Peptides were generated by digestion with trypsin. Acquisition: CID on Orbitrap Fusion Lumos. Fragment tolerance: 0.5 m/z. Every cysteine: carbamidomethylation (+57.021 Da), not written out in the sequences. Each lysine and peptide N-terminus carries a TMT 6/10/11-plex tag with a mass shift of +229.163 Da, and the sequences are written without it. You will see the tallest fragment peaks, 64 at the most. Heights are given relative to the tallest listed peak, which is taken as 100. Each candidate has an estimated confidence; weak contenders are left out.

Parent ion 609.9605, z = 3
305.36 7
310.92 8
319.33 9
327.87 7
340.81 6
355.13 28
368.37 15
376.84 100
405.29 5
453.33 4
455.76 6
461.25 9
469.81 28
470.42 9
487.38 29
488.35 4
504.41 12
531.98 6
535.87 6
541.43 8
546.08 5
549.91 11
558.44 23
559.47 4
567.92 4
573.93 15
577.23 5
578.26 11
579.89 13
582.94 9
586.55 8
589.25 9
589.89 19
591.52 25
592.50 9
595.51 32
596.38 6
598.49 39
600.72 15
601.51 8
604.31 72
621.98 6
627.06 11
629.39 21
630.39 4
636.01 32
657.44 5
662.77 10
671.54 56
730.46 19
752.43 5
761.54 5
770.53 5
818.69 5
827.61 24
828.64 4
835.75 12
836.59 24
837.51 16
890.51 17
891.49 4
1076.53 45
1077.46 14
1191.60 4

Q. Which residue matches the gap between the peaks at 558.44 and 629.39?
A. Subtraction gives 70.95, which matches the residue mass of alanine (A) (71.04).

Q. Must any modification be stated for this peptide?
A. No, nothing to report.

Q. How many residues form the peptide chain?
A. Residues: 14.

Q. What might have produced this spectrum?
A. {"RNHDGECTAAPTNR": "99%"}

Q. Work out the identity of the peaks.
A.
* 487.38 = y(4)
* 558.44 = y(5) +A
* 629.39 = y(6) +A
* 730.46 = y(7) +T
* 890.51 = y(8) +C
* 1076.53 = y(10) +GE
* 1191.60 = y(11) +D
* 319.33 = b(3)++ +RNH
* 752.43 = b(4) +D
* 376.84 = b(4)++
* 405.29 = b(5)++ +G
* 469.81 = b(6)++ +E
* 549.91 = b(7)++ +C
* 600.72 = b(8)++ +T
* 636.01 = b(9)++ +A
* 671.54 = b(10)++ +A
* 770.53 = b(12)++ +PT
* 827.61 = b(13)++ +N
* 591.52 = b(8)-H2O++
* 627.06 = b(9)-H2O++
* 761.54 = b(12)-H2O++
* 604.31 = precursor-H2O+++
* 488.35 = y(4) iso1
* 559.47 = y(5) iso1
* 630.39 = y(6) iso1
* 891.49 = y(8) iso1
* 1077.46 = y(10) iso1

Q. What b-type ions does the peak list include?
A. b3, b4, b5, b6, b7, b8, b9, b10, b12 and b13.

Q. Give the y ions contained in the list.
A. y4, y5, y6, y7, y8, y10 and y11.

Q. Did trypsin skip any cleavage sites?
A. The number of missed sites is 1: after R1.